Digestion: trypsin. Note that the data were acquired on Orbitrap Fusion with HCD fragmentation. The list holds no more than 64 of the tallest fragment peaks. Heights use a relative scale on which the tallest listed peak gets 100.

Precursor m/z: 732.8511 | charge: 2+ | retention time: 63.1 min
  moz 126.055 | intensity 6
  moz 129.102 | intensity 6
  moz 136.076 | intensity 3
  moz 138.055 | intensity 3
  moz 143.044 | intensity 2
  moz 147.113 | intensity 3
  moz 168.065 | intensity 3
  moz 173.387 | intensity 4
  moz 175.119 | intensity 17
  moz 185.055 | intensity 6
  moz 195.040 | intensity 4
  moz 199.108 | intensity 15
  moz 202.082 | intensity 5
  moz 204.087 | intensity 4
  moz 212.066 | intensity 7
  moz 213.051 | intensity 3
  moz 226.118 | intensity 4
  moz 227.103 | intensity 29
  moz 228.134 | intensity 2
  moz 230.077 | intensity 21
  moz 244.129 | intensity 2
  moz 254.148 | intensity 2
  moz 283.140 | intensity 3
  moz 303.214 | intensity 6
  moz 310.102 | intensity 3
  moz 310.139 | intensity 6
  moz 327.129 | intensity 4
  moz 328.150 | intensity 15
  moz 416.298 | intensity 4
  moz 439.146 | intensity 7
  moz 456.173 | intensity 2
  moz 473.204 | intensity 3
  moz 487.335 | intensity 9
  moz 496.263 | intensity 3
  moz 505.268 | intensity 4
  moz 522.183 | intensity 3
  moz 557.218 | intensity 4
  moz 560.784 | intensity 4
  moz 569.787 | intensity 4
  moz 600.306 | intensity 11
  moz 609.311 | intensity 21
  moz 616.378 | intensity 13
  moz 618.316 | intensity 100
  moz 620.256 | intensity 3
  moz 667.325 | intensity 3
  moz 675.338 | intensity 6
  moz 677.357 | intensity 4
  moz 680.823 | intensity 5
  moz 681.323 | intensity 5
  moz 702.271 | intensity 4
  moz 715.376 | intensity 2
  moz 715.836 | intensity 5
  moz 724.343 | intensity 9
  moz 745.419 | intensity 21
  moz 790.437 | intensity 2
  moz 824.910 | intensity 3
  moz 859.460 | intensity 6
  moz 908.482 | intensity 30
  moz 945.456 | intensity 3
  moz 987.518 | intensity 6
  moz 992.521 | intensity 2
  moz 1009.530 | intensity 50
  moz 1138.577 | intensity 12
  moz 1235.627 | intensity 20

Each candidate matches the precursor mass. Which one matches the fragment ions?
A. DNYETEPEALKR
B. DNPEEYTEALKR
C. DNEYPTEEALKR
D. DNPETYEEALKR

Answer: D (DNPETYEEALKR).

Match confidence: 0.99
Peak labels: 136.076 = Y immonium | 175.119 = y1 | 199.108 = int PE-CO | 202.082 = a2 | 212.066 = b2-H2O | 213.051 = b2-NH3 | 227.103 = int PE | 230.077 = b2 | 303.214 = y2 | 310.102 = b3-NH3 | 310.139 = int PET-H2O | 327.129 = b3 | 328.150 = int PET | 416.298 = y3 | 439.146 = b4-NH3 | 456.173 = b4 | 487.335 = y4 | 496.263 = y8-H2O 2+ | 505.268 = y8 2+ | 557.218 = b5 | 560.784 = y9-H2O 2+ | 569.787 = y9 2+ | 609.311 = y10-H2O 2+ | 616.378 = y5 | 618.316 = y10 2+ | 620.256 = int PETYE | 675.338 = y11 2+ | 702.271 = b6-H2O | 724.343 = p-NH3 2+ | 745.419 = y6 | 908.482 = y7 | 1009.530 = y8 | 1138.577 = y9 | 1235.627 = y10